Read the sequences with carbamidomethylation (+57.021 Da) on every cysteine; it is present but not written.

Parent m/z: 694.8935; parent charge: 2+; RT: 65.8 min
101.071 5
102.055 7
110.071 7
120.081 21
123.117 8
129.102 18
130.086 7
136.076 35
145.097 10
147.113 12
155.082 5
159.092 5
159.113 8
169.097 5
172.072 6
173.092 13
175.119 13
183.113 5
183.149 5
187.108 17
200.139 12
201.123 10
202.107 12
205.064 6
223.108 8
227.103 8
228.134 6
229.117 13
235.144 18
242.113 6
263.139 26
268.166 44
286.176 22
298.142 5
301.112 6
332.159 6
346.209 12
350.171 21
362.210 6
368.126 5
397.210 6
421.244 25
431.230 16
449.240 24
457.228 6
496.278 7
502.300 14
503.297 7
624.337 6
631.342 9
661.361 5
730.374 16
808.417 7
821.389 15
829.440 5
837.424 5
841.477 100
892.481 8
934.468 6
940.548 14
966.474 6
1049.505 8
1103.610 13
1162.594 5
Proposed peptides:
1. VSVYVPLEGVGAAK (99%)
Mods: none
Formula: C64H105N15O19
Precursor error: +1.0 ppm
Matched intensity: 65%
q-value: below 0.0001
Observed mass: 1387.772 Da
Order not shown by the fragments: V1-S2, P6-L7, G9-V10, G11-A13
Fragment ions: 102.055 = imm. E, 129.102 = y1-H2O, 130.086 = y1-NH3, 136.076 = imm. Y, 147.113 = y1, 159.113 = a2, 169.097 = b2-H2O, 187.108 = b2, 200.139 = y2-H2O, 201.123 = y2-NH3, 228.134 = int. VGA, 235.144 = int. VY-CO, 263.139 = int. VY, 268.166 = b3-H2O, 286.176 = b3, 332.159 = int. SVY-H2O, 346.209 = y4, 350.171 = int. SVY, 362.210 = int. VYV, 397.210 = int. PLEG, 421.244 = y9++, 431.230 = b4-H2O, 449.240 = b4, 496.278 = int. PLEGV, 502.300 = y6, 631.342 = y7, 841.477 = y9, 940.548 = y10, 1103.610 = y11
Another precursor seems to contribute: LDLDISSEELEK [z=2] - 229.117 = b2, 457.228 = b4, 821.389 = y7, 934.468 = y8, 1049.505 = y9

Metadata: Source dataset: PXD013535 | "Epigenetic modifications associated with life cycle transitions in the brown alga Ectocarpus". Sample: Ectocarpus siliculosus. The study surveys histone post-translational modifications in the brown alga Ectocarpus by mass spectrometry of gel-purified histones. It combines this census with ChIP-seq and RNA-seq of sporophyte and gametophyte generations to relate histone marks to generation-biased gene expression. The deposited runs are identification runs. Experimental condition: strain: Ec32; material: histones from isolated nuclei; extract: acid-extracted histones, SDS-PAGE gel band, protease digest. Digestion enzyme: trypsin. Recorded with HCD fragmentation (instrument: Q Exactive HF-X).